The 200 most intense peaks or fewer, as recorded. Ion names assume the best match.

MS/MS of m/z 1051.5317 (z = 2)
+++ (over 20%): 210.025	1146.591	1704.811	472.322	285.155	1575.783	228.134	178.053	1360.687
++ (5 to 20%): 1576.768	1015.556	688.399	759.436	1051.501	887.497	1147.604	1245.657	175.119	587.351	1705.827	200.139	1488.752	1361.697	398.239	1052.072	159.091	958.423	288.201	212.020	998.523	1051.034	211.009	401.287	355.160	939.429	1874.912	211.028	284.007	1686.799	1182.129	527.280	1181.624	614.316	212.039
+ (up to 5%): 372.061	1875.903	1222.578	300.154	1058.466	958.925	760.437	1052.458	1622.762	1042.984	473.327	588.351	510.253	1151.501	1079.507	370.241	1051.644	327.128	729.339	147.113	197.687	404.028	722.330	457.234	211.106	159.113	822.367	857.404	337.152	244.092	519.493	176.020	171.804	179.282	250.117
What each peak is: 175.119 y1 | 200.139 a2 | 211.106 b2-NH3 | 228.134 b2 | 244.092 int(QD) | 285.155 b3 | 288.201 y2 | 300.154 int(GIE) | 398.239 b4 | 401.287 y3 | 472.322 y4 | 473.327 y4 M+1 | 510.253 b5-NH3 | 527.280 b5 | 587.351 y5 | 588.351 y5 M+1 | 614.316 b6 | 688.399 y6 | 759.436 y7 | 760.437 y7 M+1 | 857.404 b8 | 887.497 y8 | 939.429 b9-NH3 | 998.523 y9-NH3 | 1015.556 y9 | 1146.591 y10 | 1147.604 y10 M+1 | 1245.657 y11 | 1360.687 y12 | 1361.697 y12 M+1 | 1488.752 y13 | 1575.783 y14 | 1686.799 y15-H2O | 1704.811 y15 | 1705.827 y15 M+1 | 1874.912 y17 | 1875.903 y17 M+1
Assignment: NLGIESQDVMQQATN(deam)AILR (0.99)
Modifications: deamidation on N15; Formula: C87H148N26O32S; Calculated monoisotopic mass: 2101.0474 Da; Mass error: +0.7 ppm; Explained intensity: 58%; Backbone bonds with an ion: 17 of 18; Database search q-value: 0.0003; Protein match: Probable ATP-dependent RNA helicase DDX46 (DDX46, Q7L014); Location: 864-882; Measured neutral mass: 2101.049 Da

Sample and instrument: The study covers Homo sapiens and Mus musculus. Proteins were proteolysed with trypsin. The spectra were recorded on Q Exactive.